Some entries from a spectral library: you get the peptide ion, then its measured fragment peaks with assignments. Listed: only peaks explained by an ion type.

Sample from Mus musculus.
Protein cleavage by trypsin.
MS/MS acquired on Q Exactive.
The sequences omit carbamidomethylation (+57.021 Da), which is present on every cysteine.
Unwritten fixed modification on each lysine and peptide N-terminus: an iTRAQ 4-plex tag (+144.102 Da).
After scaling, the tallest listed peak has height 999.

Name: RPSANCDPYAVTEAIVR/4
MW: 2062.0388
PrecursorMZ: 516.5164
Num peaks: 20
136.076 320 imm(Y)
145.109 84 cleaved tag
175.119 199 y1
203.103 44 internal-TE-28
231.098 50 internal-TE
257.161 58 y2-17
274.187 56 y2
302.135 63 internal-TEA
387.271 73 y3
415.706 68 b6^2
458.309 251 y4
473.220 999 b7^2
521.747 279 b8^2
587.352 173 y5
603.279 116 b9^2
638.797 54 b10^2
688.400 318 y6
787.468 78 y7
858.505 54 y8
945.434 283 b7
Estimated probability: 99%

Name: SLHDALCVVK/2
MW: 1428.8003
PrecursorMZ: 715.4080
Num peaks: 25
110.071 219 imm(H)
145.109 307 cleaved tag
204.146 126 a1
232.141 437 b1
253.093 151 internal-HD
291.215 999 y1
317.231 96 a2
324.130 84 internal-HDA
345.159 90 internal-ALC
345.225 301 b2
390.283 594 y2
437.214 105 internal-LHDA
454.289 273 a3
482.285 195 b3
489.352 224 y3
543.298 94 y8^2
597.311 567 b4
649.383 411 y4
668.350 370 b5
762.467 234 y5
781.435 216 b6
833.505 428 y6
941.468 101 b7
948.531 420 y7
1085.589 231 y8
Estimated probability: 99%

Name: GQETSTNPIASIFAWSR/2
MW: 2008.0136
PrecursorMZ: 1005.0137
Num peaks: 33
120.081 147 imm(F)
145.109 228 cleaved tag
158.092 143 y1-17
159.091 316 imm(W)
174.135 117 a1
175.119 530 y1
202.128 264 b1
245.125 127 y2-17
262.151 107 y2
282.181 155 internal-PIA
302.195 304 a2
330.190 508 b2
369.212 157 internal-PIAS
431.203 123 y3-17
431.237 321 a3
459.231 779 b3
542.269 445 b4-18
560.278 259 b4
629.301 199 b5-18
647.312 118 b5
666.337 185 y5
730.350 106 b6-18
779.421 96 y6
845.380 102 b7-17
862.401 371 b7
866.455 158 y7
937.489 406 y8
1050.572 97 y9
1147.626 999 y10
1261.670 171 y11
1362.714 201 y12
1449.748 207 y13
1550.792 116 y14
Estimated probability: 99%

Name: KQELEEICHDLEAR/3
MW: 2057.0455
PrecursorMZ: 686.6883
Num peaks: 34
110.071 454 imm(H)
133.043 140 imm(C(cam))
145.109 118 cleaved tag
158.093 125 y1-17
175.119 510 y1
229.129 107 y2-17
246.156 821 y2
253.093 207 internal-HD
273.186 107 b2^2
298.097 209 internal-CH
337.707 999 b3^2
370.688 238 y6^2
375.198 101 y3
394.249 418 b4^2
413.124 209 internal-CHD
417.306 95 b1
450.703 116 y7^2
458.771 741 b5^2
488.283 709 y4
523.292 871 b6^2
526.208 101 internal-ICHD
545.365 112 b2
603.310 640 y5
646.414 98 a3
674.409 382 b3
740.369 557 y6
785.893 132 b10^2
787.493 284 b4
900.400 598 y7
916.535 384 b5
1013.484 182 y8
1045.579 444 b6
1142.524 103 y9
1158.662 96 b7
Estimated probability: 99%